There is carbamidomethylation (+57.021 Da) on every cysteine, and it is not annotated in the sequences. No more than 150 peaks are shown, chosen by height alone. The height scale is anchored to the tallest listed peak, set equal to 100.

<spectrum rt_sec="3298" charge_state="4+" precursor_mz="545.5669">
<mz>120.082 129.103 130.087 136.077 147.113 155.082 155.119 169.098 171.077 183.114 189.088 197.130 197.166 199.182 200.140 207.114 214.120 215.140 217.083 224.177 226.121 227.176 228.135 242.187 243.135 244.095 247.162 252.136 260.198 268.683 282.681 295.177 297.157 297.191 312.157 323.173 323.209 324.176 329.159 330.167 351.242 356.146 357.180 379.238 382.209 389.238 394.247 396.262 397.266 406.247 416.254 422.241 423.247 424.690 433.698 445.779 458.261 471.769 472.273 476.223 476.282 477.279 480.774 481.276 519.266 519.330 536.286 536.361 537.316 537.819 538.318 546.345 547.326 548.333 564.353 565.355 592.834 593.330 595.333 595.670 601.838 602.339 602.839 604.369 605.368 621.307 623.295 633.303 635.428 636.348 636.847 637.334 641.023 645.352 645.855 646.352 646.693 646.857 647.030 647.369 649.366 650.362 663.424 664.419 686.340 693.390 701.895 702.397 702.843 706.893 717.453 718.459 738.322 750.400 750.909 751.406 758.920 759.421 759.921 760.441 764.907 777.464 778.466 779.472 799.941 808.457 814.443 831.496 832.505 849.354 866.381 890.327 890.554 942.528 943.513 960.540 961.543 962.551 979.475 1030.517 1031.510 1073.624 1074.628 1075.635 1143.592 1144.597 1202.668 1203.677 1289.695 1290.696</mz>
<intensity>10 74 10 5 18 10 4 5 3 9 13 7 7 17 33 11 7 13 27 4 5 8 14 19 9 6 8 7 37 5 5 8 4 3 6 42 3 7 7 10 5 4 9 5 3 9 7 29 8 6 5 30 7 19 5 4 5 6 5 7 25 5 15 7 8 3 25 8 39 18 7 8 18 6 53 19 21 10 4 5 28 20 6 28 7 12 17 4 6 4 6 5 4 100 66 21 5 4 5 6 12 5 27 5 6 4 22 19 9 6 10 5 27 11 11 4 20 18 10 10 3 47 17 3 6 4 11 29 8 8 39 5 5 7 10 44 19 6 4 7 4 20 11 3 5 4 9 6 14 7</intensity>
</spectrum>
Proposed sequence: KLPGPAVNLSEIQ[Deamidated]NIKSELK
P(correct): 98%
Could also be: none close
Modifications: deamidation on Q13
Calculated mass: 2178.2260 Da
Error: +5.7 ppm
Intensity explained: 78%
Protein match: Small muscular protein (SMPX, Q9UHP9)
Protein positions: 62-81
Stretches of unproven order: K1-L2, P3-G4, K16-S17
Peaks accounted for: 129.103: y1-18, 130.087: y1-17, 147.113: y1, 155.082: int PG, 169.098: int PA, 189.088: int SE-28, 200.140: int NL-28, 214.120: int VN, 215.140: int EI-28, 217.083: int SE, 224.177: b2-18, 226.121: int GPA, 228.135: int NL, 242.187: b2, 243.135: int EI, 244.095: int Q[Deamidated]N, 247.162: b5^2+, 252.136: int PGP, 260.198: y2, 282.681: b6^2+, 312.157: int LSE-18, 323.173: int PGPA, 323.209: b7-18^2+, 324.176: int PGPA 13C, 330.167: int LSE, 357.180: int IQ[Deamidated]N, 379.238: b4-17, 382.209: int PAVN, 389.238: y3, 396.262: b4, 397.266: b4 13C, 416.254: y7^2+, 422.241: int PGPAV, 423.247: int PGPAV 13C, 445.779: b9^2+, 458.261: y4-18, 471.769: y8-18^2+, 472.273: y8-18^2+ 13C, 480.774: y8^2+, 481.276: y8^2+ 13C, 536.286: int PGPAVN, 536.361: a6, 537.316: y9^2+, 537.819: y9^2+ 13C, 538.318: y9^2+ 13C2, 547.326: b6-17, 548.333: b6-17 13C, 564.353: b6, 565.355: b6 13C, 592.834: y10-18^2+, 593.330: y10-18^2+ 13C, 595.333: y16^3+, 595.670: y16^3+ 13C, 601.838: y10^2+, 602.339: y10^2+ 13C, 602.839: y10^2+ 13C2, 604.369: y5, 605.368: y5 13C, 635.428: a7, 636.348: y11-18^2+, 636.847: y11-17^2+, 645.352: y11^2+, 645.855: y11^2+ 13C, 646.352: y11^2+ 13C2, 646.857: y11^2+ 13C3, 663.424: b7, 693.390: y12-17^2+, 701.895: y12^2+, 702.397: y12^2+ 13C, 717.453: y6, 718.459: y6 13C, 750.400: y13-17^2+, 750.909: y13-17^2+ 13C, 751.406: y13-17^2+ 13C2, 758.920: y13^2+, 759.421: y13^2+ 13C, 759.921: y13^2+ 13C2, 760.441: b8-17, 777.464: b8, 778.466: b8 13C, 779.472: b8 13C2, 799.941: y14-17^2+, 808.457: y14^2+, 831.496: y7, 832.505: y7 13C, 890.554: b9, 942.528: y8-18, 943.513: y8-17, 960.540: y8, 961.543: y8 13C, 962.551: y8 13C2, 1073.624: y9, 1074.628: y9 13C, 1075.635: y9 13C2, 1202.668: y10, 1203.677: y10 13C, 1289.695: y11, 1290.696: y11 13C

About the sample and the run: The sample material stems from Homo sapiens. Protease used: trypsin. The spectra were recorded with HCD fragmentation.